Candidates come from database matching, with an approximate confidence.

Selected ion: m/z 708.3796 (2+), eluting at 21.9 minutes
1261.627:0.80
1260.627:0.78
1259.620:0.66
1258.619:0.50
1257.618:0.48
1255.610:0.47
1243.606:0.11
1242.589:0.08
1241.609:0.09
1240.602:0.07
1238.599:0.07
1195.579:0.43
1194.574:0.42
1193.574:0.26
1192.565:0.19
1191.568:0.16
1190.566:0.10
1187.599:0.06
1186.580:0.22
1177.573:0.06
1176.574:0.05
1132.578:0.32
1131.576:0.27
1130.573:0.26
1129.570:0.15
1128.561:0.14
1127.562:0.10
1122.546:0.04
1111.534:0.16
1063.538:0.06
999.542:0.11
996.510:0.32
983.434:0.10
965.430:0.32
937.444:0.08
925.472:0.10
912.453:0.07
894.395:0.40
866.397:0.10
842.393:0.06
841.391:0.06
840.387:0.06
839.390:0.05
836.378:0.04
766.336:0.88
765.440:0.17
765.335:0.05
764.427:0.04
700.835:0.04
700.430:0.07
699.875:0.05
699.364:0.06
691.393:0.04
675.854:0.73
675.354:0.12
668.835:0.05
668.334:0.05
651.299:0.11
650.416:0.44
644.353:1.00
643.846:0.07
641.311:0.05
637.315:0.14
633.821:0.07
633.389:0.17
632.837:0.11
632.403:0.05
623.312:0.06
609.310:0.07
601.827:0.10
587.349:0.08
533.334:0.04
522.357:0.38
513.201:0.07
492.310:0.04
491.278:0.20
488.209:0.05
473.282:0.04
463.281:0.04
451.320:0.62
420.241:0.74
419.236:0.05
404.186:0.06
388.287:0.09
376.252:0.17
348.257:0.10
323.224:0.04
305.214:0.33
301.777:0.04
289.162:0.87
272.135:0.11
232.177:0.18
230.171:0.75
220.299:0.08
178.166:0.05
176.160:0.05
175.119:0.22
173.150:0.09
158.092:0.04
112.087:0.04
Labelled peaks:
y1	451.320
y2	522.357
y3	650.416
y4	765.440
y5	925.472
y6	996.510
b1	420.241
b2	491.278
b4	766.336
b5	894.395
b6	965.430
y3-18	632.403
y3-17	633.389
a2	463.281
a3	623.312
a5	866.397
p-18^2+	699.364
whole tag	305.214
Interpretation: (tmtpro)-DAC(cam)DQAK(tmtpro) - 0.99
Mods: a TMTpro tag on the N-terminus, carbamidomethylation on C3 and a TMTpro tag on K7
Elemental formula: C46[13C]14H100N12[15N]4O20S
Error: +5.3 ppm
Explained intensity: 27%
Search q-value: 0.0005
Order taken from the database: none

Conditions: The sample was taken from Arabidopsis thaliana. Experimental condition: material: seedlings; medium: MS solid medium. Enzyme: trypsin. Spectra from Q Exactive HF, fragmentation method HCD.